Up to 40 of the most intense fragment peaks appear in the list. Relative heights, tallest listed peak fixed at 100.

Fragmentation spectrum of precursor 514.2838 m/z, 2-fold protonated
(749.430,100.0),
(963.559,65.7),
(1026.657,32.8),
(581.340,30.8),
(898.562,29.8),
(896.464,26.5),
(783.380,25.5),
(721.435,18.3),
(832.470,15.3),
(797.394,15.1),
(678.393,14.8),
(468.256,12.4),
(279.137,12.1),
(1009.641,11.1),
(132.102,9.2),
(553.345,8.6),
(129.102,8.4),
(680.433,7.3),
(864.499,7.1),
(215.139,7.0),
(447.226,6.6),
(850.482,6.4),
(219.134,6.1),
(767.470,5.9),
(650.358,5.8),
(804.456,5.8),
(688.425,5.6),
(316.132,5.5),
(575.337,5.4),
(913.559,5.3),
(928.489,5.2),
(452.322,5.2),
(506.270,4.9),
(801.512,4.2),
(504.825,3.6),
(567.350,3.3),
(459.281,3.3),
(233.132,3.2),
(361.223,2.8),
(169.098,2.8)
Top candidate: VPRDIPAM[Oxidation]L - 0.99
Mods: oxidation on M8
Precursor mass error: -0.2 ppm
Bond coverage: 6 of 8
Organism: Homo sapiens
Peak labels: 132.10 = y(1); 279.14 = y(2); 447.23 = y(4); 928.49 = y(8); 468.26 = b(4); 581.34 = b(5); 678.39 = b(6); 749.43 = b(7); 896.46 = b(8); 215.14 = y(2)-CH4SO; 832.47 = b(8)-CH4SO; 553.35 = a(5); 721.44 = a(7); 316.13 = internal-PAM[Oxidation]; 650.36 = internal-PRDIPA
Likely interfering peptide: KPLIKDLSL (2+, m/z 513.83): 219.13 = y(2); 452.32 = b(4); 575.34 = y(5); 688.43 = y(6); 801.51 = y(7); 898.56 = y(8)

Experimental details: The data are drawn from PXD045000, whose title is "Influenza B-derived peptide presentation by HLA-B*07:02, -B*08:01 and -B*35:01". Derived from Homo sapiens. Recorded for this sample: strain: C1R.B*07:02; material: B-lymphoblastoid cells; genotype: transfected with HLA-B*07:02; treatment: uninfected; extract: HLA class I peptides immunopurified with W6/32 antibody; fraction: pool 2. The peptides were measured without protease digestion. MS/MS acquired on Q Exactive.